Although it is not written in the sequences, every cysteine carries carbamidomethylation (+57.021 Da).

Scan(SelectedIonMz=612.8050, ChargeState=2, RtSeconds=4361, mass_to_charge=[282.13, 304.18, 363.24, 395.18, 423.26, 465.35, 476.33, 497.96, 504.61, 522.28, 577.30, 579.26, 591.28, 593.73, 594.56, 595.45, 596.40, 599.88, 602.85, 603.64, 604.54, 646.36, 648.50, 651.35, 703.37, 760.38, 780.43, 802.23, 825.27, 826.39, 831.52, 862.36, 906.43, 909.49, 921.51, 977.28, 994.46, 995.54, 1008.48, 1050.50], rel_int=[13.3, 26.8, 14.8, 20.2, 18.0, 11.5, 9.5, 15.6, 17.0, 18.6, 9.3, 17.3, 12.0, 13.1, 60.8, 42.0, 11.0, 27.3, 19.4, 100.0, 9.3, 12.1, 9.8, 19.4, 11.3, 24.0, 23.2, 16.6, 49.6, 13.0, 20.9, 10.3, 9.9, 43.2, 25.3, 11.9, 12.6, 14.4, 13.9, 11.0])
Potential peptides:
1. DTVEEEVLER[Label:13C(6)]: firm
Formula: C44[13C]6H83N13O22 | Cleavages seen: 6 of 9 | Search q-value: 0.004 | Source protein: Chromo domain-containing protein 1 (CHD1, P32657) | Protein's organism: Saccharomyces cerevisiae | Neutral mass: 1223.595 Da | Stretches of unproven order: D1-T2, L8-R10
Interpreted peaks: y3 (423.26); y4 (522.28); precursor-H2O^2 (603.64); y5 (651.35); b6 (703.37); y6 (780.43); b7 (802.23); y7 (909.49); y8 (1008.48)

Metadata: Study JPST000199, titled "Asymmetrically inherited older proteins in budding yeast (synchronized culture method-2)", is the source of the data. Sample organism: Saccharomyces cerevisiae. Proteins were subjected to digestion with trypsin. The instrument used was LTQ Orbitrap. Fragment tolerance: 0.5 m/z.